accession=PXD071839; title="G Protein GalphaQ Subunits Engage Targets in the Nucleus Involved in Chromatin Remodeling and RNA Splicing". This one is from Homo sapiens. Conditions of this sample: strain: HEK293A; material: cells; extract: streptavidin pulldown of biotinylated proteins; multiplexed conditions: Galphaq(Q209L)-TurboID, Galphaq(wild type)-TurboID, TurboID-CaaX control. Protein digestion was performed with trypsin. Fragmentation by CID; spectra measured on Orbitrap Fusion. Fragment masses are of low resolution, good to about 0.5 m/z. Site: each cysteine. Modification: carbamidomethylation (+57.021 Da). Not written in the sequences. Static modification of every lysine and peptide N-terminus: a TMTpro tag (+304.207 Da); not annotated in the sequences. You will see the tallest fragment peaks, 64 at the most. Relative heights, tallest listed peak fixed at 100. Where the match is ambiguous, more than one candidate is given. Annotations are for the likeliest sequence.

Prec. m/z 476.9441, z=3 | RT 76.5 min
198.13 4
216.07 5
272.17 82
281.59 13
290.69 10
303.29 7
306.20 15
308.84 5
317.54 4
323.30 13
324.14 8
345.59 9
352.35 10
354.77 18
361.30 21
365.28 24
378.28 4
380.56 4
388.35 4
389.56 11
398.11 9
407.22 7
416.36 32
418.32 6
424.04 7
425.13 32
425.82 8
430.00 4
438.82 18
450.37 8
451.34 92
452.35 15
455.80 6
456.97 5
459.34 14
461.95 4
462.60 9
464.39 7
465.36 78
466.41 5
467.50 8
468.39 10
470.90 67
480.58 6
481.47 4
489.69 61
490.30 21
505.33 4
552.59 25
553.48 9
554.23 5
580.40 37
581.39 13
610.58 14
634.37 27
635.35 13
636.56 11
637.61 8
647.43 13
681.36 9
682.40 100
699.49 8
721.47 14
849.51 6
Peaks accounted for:
- 451.34: y1 +K
- 580.40: y2 +E
- 290.69: y2++
- 354.77: y3++ +Q
- 398.11: y4++ +S
- 418.32: b1 +L
- 505.33: b2 +S
- 634.37: b3 +E
- 721.47: b4 +S
- 361.30: b4++
- 849.51: b5 +Q
- 425.13: b5++
- 489.69: b6++ +E
- 352.35: b4-H2O++
- 416.36: b5-H2O++
- 470.90: precursor-H2O+++
- 452.35: y1 isotope
- 581.39: y2 isotope
- 635.35: b3 isotope
Putative peptide: LSESQEK, probable; or LSSEQEK, outside chance
The evidence is split between these peptides.
Formula: C49[13C]14H107N11[15N]4O21; Backbone bonds with an ion: 6 of 6; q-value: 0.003; Residues whose order the peaks leave open: none